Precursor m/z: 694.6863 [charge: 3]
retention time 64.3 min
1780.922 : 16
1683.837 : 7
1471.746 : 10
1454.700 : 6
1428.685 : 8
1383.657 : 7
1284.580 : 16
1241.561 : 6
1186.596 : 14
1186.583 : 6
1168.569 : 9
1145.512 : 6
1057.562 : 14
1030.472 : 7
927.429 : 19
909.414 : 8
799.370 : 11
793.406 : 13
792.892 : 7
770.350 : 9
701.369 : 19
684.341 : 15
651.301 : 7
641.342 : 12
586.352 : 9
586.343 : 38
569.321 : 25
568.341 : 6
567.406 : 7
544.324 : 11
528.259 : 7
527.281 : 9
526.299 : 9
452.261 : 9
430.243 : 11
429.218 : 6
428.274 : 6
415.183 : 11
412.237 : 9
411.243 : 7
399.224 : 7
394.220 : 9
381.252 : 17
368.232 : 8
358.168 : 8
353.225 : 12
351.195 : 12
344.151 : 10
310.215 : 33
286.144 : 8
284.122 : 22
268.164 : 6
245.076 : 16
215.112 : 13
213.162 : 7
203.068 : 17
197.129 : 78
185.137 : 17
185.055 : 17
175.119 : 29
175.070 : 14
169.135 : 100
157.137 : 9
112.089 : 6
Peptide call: DSVPVLAVDEIQDDGTPRR
P(correct): 99%
Molecular formula: C87H144N26O33 | Theoretical neutral mass: 2081.0389 Da | Intensity explained: 41% | Bond coverage: 7 of 18 | Precursor neutral mass: 2081.037 Da | Stretches of unproven order: D1-S2, P4-D9, E10-D13, G15-T16, P17-R18
Interpreted peaks:
y1 175.12
y3 428.27
y5 586.34
y6 701.37
y10 1186.58
y16 1780.92
b2 203.07
y3-NH3 411.24
y5-NH3 569.32
y6-NH3 684.34
y7-NH3 799.37
y8-NH3 927.43
y10-H2O 1168.57
y11-NH3 1284.58
y12-NH3 1383.66
y13-NH3 1454.70
b2-H2O 185.06
b3-H2O 284.12
a2 175.07
int PVL 310.22
int PVLA 381.25
int LAVD 399.22
int AVDE 415.18

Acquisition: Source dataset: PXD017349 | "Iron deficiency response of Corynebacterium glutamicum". The sample was obtained from Corynebacterium glutamicum ATCC 13032. The sample: strain: ATCC 13032; genotype: wild type; material: cells; medium: glucose minimal medium; time: late exponential phase; treatment: regular iron; dose: 36 µM iron. Peptides were produced with trypsin as the protease. The spectra were recorded on TripleTOF 6600.